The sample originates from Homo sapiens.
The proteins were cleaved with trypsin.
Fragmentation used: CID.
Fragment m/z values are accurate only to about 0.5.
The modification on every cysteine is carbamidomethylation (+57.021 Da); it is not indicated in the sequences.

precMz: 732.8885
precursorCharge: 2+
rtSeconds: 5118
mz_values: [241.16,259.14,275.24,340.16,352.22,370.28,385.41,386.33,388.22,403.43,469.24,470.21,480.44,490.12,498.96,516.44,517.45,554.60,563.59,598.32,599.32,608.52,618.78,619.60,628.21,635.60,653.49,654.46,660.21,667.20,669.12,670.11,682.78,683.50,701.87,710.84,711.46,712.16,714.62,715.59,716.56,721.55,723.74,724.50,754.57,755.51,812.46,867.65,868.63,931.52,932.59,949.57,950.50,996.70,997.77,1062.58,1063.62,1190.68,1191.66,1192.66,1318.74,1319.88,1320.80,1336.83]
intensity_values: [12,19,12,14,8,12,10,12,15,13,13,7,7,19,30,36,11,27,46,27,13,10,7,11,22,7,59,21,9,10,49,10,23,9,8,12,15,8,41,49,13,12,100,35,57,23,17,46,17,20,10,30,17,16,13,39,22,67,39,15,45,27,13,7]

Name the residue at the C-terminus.
K, lysine.

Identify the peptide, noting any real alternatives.
  [-17.0265]-QVEEELTHLQKK - 0.99

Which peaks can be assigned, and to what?
mz,ion
723.74,precursor-H2O²⁺
1190.68,b10
653.49,y5
754.57,y6
563.59,y9²⁺
867.65,y7
1318.74,b11
1062.58,b9
1191.66,b10 iso1
516.44,y4
498.96,y8²⁺
949.57,b8
598.32,b5
1319.88,b11 iso1
755.51,y6 iso1
628.21,y10²⁺
1063.62,b9 iso1
654.46,y5 iso1
931.52,b8-H2O
812.46,b7
868.63,y7 iso1
950.50,b8 iso1
996.70,y8
711.46,b6
340.16,b3
599.32,b5 iso1
469.24,b4
403.43,y3
386.33,y3-NH3
275.24,y2
517.45,y4 iso1
385.41,y3-H2O
932.59,b8-H2O iso1
1336.83,y11-NH3
618.78,y10-H2O²⁺
635.60,y5-H2O

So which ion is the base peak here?
The ion at m/z 723.74 is precursor-H2O²⁺, corresponding to the whole peptide after loss of water.

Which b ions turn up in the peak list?
b3, b4, b5, b6, b7, b8, b9, b10 and b11.

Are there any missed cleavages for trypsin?
Cleavage was missed after K11, for a total of 1.